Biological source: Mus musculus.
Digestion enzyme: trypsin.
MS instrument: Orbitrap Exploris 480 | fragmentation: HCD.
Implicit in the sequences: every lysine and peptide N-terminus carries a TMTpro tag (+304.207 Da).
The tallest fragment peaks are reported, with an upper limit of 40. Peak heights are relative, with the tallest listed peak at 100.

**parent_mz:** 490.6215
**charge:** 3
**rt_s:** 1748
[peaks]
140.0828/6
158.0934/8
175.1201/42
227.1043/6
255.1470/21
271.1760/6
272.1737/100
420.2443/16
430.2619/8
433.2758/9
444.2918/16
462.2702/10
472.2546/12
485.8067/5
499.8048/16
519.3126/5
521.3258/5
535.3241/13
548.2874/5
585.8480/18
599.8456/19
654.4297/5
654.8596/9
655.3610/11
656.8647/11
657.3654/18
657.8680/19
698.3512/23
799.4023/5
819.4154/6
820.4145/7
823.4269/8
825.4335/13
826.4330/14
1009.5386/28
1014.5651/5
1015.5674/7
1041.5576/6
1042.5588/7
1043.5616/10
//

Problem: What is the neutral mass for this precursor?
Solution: 1468.843 Da = 3 × (m/z − 1.00728).

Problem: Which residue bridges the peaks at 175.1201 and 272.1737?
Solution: Gap of 97.0536 observed, consistent with residue mass 97.0528 for proline (P).

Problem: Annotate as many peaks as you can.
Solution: 175.1201 y1 | 272.1737 y2 | 472.2546 y4 | 698.3512 y6 | 799.4023 y7 | 1009.5386 y9 | 499.8048 b6++ | 535.3241 b7++ | 599.8456 b8++ | 158.0934 y1-NH3 | 255.1470 y2-NH3 | 271.1760 b2-NH3++ | 654.4297 b3-NH3 | 227.1043 int. PE

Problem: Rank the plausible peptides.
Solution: RPLTPEAEPR
Reliability: 99%